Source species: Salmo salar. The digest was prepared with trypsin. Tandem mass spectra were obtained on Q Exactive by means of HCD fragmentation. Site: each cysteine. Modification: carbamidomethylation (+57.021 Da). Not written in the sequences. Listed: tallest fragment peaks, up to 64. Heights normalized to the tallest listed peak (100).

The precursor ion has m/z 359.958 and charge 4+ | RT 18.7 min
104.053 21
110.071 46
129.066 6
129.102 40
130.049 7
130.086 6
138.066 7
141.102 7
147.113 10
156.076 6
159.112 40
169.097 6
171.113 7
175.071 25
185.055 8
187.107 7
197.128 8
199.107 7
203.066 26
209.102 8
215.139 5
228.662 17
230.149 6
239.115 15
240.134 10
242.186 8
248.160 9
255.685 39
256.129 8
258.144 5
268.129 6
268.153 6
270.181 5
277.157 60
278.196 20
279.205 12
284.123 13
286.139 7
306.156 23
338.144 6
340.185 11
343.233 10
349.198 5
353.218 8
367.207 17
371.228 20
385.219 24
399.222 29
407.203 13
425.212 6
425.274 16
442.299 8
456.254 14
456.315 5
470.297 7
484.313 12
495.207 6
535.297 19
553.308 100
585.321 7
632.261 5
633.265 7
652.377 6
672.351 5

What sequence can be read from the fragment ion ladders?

The precursor is at m/z 359.958, its charge is 4+, and its neutral mass is 1435.803 Da.

Reading from the C-terminal end, the y series starts at water plus a proton (19.018):
y1 147.113: +128.095 = K
y2 248.160: +101.047 = T
y3 385.219: +137.059 = H
y4 456.254: +71.035 = A
y5 553.308: +97.054 = P
y6 652.377: +99.069 = V
MH+ - last y ion: 784.43 = a gap (residues unknown)

From the N-terminus, the b series, with one proton (1.007) as its origin:
b2 242.186: +241.179 = possibly K + L/I
b3 371.228: +129.042 = E
b4 484.313: +113.085 = L/I

Across the two ladders, b 484.313 to the complement of y 652.377: 301.13 = a gap (residues unknown)

From these steps alone: <gap 241.179>EL<gap 301.13>VPAHTK. Any L could be I.

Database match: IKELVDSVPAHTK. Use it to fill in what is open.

IK weighs 241.179, for the gap of 241.179.
VDS weighs 301.127, for the gap of 301.13.
Whole peptide: calculated 1435.803 Da, measured 1435.803.

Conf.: 99%
Marked peaks: 553.308 = y5 | 277.157 = y5^2 | 110.071 = imm H | 129.102 = y1-H2O | 159.112 = SV-CO internal | 203.066 = DS internal | 175.071 = DS-CO internal | 385.219 = y3 | 306.156 = PAH internal | 371.228 = b3 | 535.297 = y5-H2O | 367.207 = y3-H2O | 239.115 = HT internal | 456.254 = y4 | 407.203 = PAHT internal | 484.313 = b4 | 343.233 = a3 | 240.134 = KE-H2O internal | 147.113 = y1 | 248.160 = y2 | 185.055 = DS-H2O internal | 242.186 = b2 | 209.102 = AH internal | 353.218 = b3-H2O | 197.128 = VP internal | 187.107 = SV internal | 141.102 = PA-CO internal | 470.297 = KELV internal | 268.153 = y5-H2O^2 | 169.097 = PA internal | 652.377 = y6 | 230.149 = y2-H2O | 130.086 = y1-NH3 | 258.144 = KE internal | 456.315 = a4